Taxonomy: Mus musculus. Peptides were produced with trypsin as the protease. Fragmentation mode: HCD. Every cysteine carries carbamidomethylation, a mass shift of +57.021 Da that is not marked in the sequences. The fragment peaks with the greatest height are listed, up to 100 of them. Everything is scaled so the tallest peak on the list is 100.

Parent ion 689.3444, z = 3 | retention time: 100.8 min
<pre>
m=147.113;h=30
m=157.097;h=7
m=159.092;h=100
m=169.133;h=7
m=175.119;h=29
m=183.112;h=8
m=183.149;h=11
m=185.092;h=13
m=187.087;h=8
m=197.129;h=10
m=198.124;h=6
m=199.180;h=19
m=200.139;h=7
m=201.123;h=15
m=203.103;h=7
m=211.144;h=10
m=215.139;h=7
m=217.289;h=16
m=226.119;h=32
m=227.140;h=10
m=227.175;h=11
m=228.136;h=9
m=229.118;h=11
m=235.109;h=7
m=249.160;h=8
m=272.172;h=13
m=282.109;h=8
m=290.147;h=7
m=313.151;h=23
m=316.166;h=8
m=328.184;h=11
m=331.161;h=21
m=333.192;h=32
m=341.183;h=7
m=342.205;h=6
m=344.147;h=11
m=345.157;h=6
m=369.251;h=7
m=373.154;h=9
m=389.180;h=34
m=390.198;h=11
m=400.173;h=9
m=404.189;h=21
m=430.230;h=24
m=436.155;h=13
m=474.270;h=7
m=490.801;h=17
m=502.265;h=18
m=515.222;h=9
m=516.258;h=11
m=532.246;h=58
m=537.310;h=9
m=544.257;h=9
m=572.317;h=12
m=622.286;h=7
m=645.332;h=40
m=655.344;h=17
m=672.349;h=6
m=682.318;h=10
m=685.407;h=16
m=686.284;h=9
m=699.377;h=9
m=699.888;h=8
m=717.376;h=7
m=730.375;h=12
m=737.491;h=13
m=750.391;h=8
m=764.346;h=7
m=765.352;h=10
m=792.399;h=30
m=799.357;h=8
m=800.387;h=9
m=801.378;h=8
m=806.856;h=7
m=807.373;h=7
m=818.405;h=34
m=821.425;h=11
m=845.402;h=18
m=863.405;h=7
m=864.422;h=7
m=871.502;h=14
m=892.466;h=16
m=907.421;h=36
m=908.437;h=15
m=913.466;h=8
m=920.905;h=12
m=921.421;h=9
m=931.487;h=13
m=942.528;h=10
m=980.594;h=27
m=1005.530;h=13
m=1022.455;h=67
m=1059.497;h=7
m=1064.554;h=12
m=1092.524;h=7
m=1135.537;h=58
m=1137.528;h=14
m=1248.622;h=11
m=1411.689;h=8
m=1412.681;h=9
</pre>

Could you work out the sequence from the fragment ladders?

The neutral mass calculated from the precursor m/z 689.3444 and charge 3+ is 2065.011 Da.

y ions read from the C-terminal end; the starting point is water plus a proton (19.018):
y1 175.119: +156.101 = R
y2 290.147: +115.028 = D
y3 404.189: +114.042 = N
y4 532.246: +128.057 = Q
y5 645.332: +113.086 = L/I
y6 792.399: +147.067 = F
y7 907.421: +115.022 = D
y8 1022.455: +115.034 = D
y9 1135.537: +113.082 = L/I
y10 1248.622: +113.085 = L/I
y11 1411.689: +163.067 = Y
Step from the final y ion to the whole peptide (MH+): 654.33 = an open gap

b series | from N-terminus | start H+ (1.007):
b2 203.103: +202.096 = a gap that fits A + M, or T + T (order open)
b3 331.161: +128.058 = Q
b4 430.230: +99.069 = V
b6 655.344: +225.114 = a gap that fits P + Q (order open)
b7 818.405: +163.061 = Y
b8 931.487: +113.082 = L/I

Result: [202.096 Da]QV[225.114 Da]YLLDDFLQNDR, incomplete where a mass is shown. I and L are not distinguished.

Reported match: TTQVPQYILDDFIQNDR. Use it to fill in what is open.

Gap 202.096 -> TT (202.095)
Gap 225.114 -> PQ (225.111)
Its calculated mass is 2065.012 Da, and the precursor gives 2065.011.

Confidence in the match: 99%
Annotation:
- y8, 1022.455
- y9, 1135.537
- y4, 532.246
- y5, 645.332
- y7, 907.421
- internal PQY, 389.180
- b7, 818.405
- y6, 792.399
- y1, 175.119
- b4, 430.230
- b3-H2O, 313.151
- y3, 404.189
- b3, 331.161
- internal PQYI, 502.265
- b6, 655.344
- b8, 931.487
- b2-H2O, 185.092
- internal PQYILD, 730.375
- internal LDD, 344.147
- y10, 1248.622
- y4-NH3, 515.222
- b7-H2O, 800.387
- y11 iso1, 1412.681
- y11, 1411.689
- b7-NH3, 801.378
- b2, 203.103
- y2, 290.147
- internal ILD, 342.205